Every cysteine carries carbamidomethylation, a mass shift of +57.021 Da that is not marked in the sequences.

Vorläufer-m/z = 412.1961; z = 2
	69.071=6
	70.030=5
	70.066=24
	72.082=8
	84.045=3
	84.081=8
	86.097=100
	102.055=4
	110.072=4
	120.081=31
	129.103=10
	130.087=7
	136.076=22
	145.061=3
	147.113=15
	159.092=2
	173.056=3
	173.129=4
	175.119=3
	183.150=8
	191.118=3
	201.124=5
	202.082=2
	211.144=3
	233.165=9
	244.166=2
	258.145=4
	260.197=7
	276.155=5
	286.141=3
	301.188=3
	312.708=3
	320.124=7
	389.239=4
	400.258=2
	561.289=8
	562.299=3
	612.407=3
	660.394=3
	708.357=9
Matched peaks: Imm-L/I 86.097 | Imm-F 120.081 | y1 147.113 | y1-18 129.103 | y6 708.357 | Imm-K-17 84.081 | y1-17 130.087 | b3 320.124 | y2 276.155 | y2-18 258.145 | Imm-E 102.055 | y3 389.239 | a2 145.061 | Imm-E-18 84.045 | b2 173.056
Rank 1: DGFDLEK, secure
Modifications: none | Monoisotopic mass: 822.3759 Da | Precursor error: +2.1 ppm | Cleavages seen: 6 of 6 | Observed mass: 822.378 Da | Cleavage: one end was not made by the enzyme | Order not shown by the fragments: none

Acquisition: Cleavage enzyme: trypsin. The fragmentation method was HCD.